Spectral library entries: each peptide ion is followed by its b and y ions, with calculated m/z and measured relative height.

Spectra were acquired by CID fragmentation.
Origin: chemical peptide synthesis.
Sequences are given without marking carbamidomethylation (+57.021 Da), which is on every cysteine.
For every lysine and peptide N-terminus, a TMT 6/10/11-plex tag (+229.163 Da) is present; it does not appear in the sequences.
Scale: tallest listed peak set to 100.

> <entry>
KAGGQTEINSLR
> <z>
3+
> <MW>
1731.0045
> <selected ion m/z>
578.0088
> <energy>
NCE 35
#ProductMz,Rel. Int.,ion
175.1190,14.9,y1
288.2030,6.4,y2
294.2177,17.0,b1++
301.6847,2.1,y5++
329.7362,8.5,b2++
358.2470,14.9,b3++
366.2060,2.1,y6++
375.2350,14.9,y3
386.7577,12.8,b4++
450.7870,48.9,b5++
480.7591,8.5,y8++
489.2780,14.9,y4
501.3109,31.9,b6++
537.7805,4.3,y10++
565.8322,100.0,b7++
587.4281,6.4,b1
602.3621,48.9,y5
622.3741,61.7,b8++
658.4652,6.4,b2
679.3956,34.0,b9++
715.4867,8.5,b3
722.9116,53.2,b10++
731.4046,14.9,y6
772.5081,6.4,b4
832.4523,19.2,y7
900.5667,4.3,b5
960.5109,6.4,y8
1001.6144,4.3,b6
1017.5323,4.3,y9
1074.5538,8.5,y10
1145.5909,10.6,y11

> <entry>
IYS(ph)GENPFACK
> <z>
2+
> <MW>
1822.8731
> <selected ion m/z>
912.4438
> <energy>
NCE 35
#ProductMz,Rel. Int.,ion
343.2543,25.0,b1
376.2757,20.0,y1
426.2360,2.0,y5++
506.3176,24.0,b2
536.3064,32.0,y2
576.2895,28.0,y8++
607.3435,19.0,y3
730.3374,2.0,b4
754.4119,6.0,y4
851.4647,100.0,y5
859.3800,33.0,b5
965.5076,55.0,y6
973.4230,51.0,b6
1070.4757,2.0,b7
1094.5502,5.0,y7
1151.5717,92.0,y8
1217.5441,10.0,b8
1288.5812,9.0,b9
1318.5701,8.0,y9
1448.6119,6.0,b10
1481.6333,7.0,y10

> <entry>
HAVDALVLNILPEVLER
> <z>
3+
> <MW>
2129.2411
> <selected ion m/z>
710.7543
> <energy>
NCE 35
#ProductMz,Rel. Int.,ion
304.1616,1.0,y2
326.6844,4.0,b4++
362.2030,10.0,b5++
371.7083,2.0,y6++
417.2456,3.0,y3
418.7450,14.0,b6++
428.2504,1.0,y7++
468.2792,22.0,b7++
516.3140,2.0,y4
524.8213,11.0,b8++
581.8427,45.0,b9++
598.3559,3.0,y10++
638.3848,100.0,b10++
645.3566,2.0,y5
652.3616,1.0,b4
694.9268,65.0,b11++
723.3987,4.0,b5
742.4094,90.0,y6
743.4532,39.0,b12++
807.9745,2.0,b13++
836.4828,8.0,b6
855.4935,63.0,y7
857.5087,14.0,b14++
914.0507,6.0,b15++
935.5512,9.0,b7
968.5775,9.0,y8
978.5720,6.0,b16++
1048.6353,4.0,b8
1082.6205,12.0,y9
1195.7045,3.0,y10

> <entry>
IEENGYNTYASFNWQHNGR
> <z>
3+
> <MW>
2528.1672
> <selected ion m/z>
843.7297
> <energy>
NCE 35
#ProductMz,Rel. Int.,ion
343.2543,19.0,b1
346.1833,28.6,y3
399.1937,4.8,y6++
456.2152,19.0,y7++
472.2969,23.8,b2
483.2422,71.4,y4
529.7494,23.8,y8++
573.2654,52.4,y9++
601.3395,33.3,b3
608.7839,42.8,y10++
611.3008,66.7,y5
690.3156,38.1,y11++
715.3824,47.6,b4
740.8395,23.8,y12++
772.4039,100.0,b5
797.3801,90.5,y6
879.3926,9.5,y14++
911.4231,90.5,y7
935.4672,100.0,b6
964.9248,9.5,y16++
1029.4460,23.8,y17++
1049.5101,61.9,b7
1058.4915,66.7,y8
1092.5028,28.6,b16++
1093.9674,33.3,y18++
1145.5236,95.2,y9
1149.5243,33.3,b17++
1150.5577,81.0,b8
1178.0350,9.5,b18++
1216.5607,81.0,y10
1313.6211,33.3,b9
1379.6239,19.0,y11
1384.6582,28.6,b10
1471.6903,9.5,b11
1480.6716,4.8,y12

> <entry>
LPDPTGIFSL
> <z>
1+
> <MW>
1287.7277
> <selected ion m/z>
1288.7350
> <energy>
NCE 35
#ProductMz,Rel. Int.,ion
555.3340,100.0,b3
734.4083,18.0,y7
753.4344,6.0,b5
810.4559,12.0,b6
923.5400,25.0,b7
946.4880,48.0,y9
1070.6084,22.0,b8
1157.6404,19.0,b9